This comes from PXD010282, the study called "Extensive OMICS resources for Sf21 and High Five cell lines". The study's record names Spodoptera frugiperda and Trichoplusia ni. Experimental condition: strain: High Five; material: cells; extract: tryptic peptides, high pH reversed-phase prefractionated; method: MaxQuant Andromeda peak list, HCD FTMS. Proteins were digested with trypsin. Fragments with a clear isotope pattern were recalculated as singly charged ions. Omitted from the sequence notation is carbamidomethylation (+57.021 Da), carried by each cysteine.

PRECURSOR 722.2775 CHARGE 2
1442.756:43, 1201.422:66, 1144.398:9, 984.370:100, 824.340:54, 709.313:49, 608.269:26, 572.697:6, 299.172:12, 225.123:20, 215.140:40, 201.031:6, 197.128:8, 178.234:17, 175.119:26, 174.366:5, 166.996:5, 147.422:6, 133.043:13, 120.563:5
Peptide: ELGCCDTCCLR, probability 99%
Modified residues: only the fixed ones
Molecular formula: C53H90N18O21S4
Calculated mass: 1442.5411 Da
Mass error: -0.4 ppm
Measured neutral mass: 1442.540 Da
Residues whose order the peaks leave open: E1-L2, C8-L10
Labelled peaks: 133.043 [C(cam) immonium]; 175.119 [y1+]; 215.140 [a2+]; 225.123 [b2-H2O+]; 572.697 [y8++]; 608.269 [y4+]; 709.313 [y5+]; 824.340 [y6+]; 984.370 [y7+]; 1144.398 [y8+]; 1201.422 [y9+]